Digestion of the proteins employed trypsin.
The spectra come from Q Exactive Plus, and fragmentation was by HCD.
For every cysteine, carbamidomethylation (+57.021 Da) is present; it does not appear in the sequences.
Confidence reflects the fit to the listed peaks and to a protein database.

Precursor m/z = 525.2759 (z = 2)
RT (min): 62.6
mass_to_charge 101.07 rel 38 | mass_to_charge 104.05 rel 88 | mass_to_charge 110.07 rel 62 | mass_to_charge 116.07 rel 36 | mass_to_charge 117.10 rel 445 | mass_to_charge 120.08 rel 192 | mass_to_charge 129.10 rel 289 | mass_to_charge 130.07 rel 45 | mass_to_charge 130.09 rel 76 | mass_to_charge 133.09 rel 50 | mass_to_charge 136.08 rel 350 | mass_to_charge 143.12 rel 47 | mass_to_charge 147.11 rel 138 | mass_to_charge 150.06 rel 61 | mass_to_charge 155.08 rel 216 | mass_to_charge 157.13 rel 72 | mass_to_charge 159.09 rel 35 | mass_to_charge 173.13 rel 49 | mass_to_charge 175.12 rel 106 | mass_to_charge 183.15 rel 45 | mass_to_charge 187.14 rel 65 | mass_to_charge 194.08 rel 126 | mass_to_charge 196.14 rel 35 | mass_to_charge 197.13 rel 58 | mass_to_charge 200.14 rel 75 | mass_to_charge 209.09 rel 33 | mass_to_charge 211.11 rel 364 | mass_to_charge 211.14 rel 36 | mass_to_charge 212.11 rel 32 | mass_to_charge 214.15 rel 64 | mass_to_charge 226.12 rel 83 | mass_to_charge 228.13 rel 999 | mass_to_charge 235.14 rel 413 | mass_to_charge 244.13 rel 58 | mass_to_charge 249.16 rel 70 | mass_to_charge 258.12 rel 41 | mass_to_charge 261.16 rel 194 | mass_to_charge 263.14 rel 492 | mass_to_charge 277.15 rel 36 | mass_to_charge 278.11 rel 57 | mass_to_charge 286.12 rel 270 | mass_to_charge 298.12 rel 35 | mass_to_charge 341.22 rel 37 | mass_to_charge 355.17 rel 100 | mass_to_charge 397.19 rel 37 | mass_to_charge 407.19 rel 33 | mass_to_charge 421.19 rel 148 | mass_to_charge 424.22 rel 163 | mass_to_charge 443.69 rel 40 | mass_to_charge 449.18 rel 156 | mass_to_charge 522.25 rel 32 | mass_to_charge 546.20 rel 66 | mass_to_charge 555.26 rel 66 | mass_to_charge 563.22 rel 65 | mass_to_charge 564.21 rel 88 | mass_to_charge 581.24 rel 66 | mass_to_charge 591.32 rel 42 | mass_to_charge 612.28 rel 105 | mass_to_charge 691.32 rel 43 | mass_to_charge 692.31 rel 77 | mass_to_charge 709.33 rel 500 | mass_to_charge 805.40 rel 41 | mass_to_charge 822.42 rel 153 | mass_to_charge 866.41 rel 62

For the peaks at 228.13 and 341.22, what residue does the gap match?
The spacing of 113.09 matches leucine or isoleucine (L/I), whose residue mass is 113.08.

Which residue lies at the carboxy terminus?
K, lysine.

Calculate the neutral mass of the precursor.
It is 1048.537 Da, since (m/z − 1.00728) × 2 gives that value.

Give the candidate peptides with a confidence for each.
VQLPGMYNK (confidence 0.99)

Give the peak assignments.
immonium Q (101.07), immonium M (104.05), y1-H2O+ (129.10), y1-NH3+ (130.09), immonium Y (136.08), y1+ (147.11), PG internal (155.08), LP-CO internal (183.15), a2+ (200.14), b2-NH3+ (211.11), LP internal (211.14), b2+ (228.13), y2-NH3+ (244.13), y2+ (261.16), YN internal (278.11), PGM internal (286.12), b3+ (341.22), y6++ (355.17), y3-NH3+ (407.19), y3+ (424.22), PGMY internal (449.18), y4+ (555.26), PGMYN internal (563.22), y5+ (612.28), y6+ (709.33), y7+ (822.42)

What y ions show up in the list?
y1, y2, y3, y4, y5, y6 and y7.